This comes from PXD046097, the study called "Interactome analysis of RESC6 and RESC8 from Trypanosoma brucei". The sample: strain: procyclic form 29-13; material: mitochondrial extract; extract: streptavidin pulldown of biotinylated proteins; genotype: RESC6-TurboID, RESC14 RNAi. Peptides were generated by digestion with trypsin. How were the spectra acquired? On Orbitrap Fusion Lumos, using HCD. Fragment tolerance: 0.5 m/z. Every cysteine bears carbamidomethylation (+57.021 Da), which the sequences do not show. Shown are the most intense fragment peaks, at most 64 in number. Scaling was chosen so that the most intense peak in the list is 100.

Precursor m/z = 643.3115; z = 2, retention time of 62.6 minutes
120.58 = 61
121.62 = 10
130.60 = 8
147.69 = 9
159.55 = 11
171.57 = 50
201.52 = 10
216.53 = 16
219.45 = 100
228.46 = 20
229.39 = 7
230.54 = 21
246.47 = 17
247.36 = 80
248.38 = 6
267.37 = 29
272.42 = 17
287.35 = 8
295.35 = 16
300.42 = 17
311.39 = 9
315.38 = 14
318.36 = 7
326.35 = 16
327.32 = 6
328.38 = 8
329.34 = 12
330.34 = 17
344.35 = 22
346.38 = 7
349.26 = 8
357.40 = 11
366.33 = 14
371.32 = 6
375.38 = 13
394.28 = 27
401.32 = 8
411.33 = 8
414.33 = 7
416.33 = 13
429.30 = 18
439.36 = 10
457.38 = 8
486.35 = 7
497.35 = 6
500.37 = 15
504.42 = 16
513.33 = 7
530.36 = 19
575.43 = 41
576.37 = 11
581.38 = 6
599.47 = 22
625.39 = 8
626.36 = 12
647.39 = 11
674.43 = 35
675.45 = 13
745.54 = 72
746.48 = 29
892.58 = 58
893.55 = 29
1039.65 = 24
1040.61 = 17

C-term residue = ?
Lysine, K.

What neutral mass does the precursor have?
1284.608 Da, found by subtracting 1.00728 from the m/z and multiplying the difference by 2.

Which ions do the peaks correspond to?
247.36 b2
745.54 y7
892.58 y8
575.43 y5
674.43 y6
746.48 y7 13C
394.28 b3
1039.65 y9
504.42 y4
366.33 a3
375.38 y3
675.45 y6 13C
357.40 y3-H2O
576.37 y5 13C
513.33 a4
486.35 y4-H2O

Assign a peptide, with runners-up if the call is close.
{"DMFFAVAEEVK": "near certain, 99%"}

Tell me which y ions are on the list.
y3, y4, y5, y6, y7, y8 and y9.

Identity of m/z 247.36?
The peak at m/z 247.36 is assigned to b2, which represents the first 2 residues (DM), charge 1+.

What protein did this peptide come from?
Acetyl-CoA carboxylase, putative (Tb08.10K10.720, Q57YR7), residues 239 to 249.

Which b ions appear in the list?
b2 and b3.